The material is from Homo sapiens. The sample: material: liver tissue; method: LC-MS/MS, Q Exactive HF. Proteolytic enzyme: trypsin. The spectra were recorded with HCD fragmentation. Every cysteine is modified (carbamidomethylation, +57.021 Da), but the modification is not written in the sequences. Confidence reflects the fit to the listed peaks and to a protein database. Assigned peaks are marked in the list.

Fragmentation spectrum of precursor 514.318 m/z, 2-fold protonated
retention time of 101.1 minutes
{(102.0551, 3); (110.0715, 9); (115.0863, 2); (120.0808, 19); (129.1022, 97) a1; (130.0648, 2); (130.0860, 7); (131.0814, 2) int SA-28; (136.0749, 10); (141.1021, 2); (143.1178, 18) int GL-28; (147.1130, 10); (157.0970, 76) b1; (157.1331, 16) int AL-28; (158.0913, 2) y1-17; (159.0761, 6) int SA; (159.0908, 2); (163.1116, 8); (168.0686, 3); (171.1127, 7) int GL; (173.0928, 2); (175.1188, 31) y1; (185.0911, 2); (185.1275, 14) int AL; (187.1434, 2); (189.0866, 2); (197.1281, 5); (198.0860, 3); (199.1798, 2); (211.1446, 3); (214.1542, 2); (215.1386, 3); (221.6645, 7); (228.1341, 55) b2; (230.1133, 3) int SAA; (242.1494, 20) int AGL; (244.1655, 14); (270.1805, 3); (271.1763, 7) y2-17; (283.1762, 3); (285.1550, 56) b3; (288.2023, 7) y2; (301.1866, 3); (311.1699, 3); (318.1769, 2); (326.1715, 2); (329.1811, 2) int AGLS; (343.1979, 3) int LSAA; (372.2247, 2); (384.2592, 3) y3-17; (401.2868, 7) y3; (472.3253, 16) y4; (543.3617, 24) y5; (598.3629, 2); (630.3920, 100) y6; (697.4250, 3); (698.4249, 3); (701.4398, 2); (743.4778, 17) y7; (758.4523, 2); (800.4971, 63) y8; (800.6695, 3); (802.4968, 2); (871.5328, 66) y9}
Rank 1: [+43.0058]-LAGLSAALLR
Chance of being right: 0.99
Could also be: none in contention
Calculated monoisotopic mass: 1026.6186 Da
Source protein: Succinate-semialdehyde dehydrogenase, mitochondrial (ALDH5A1, P51649)
Position in protein: 51-60
Order not fixed by the main ion series: none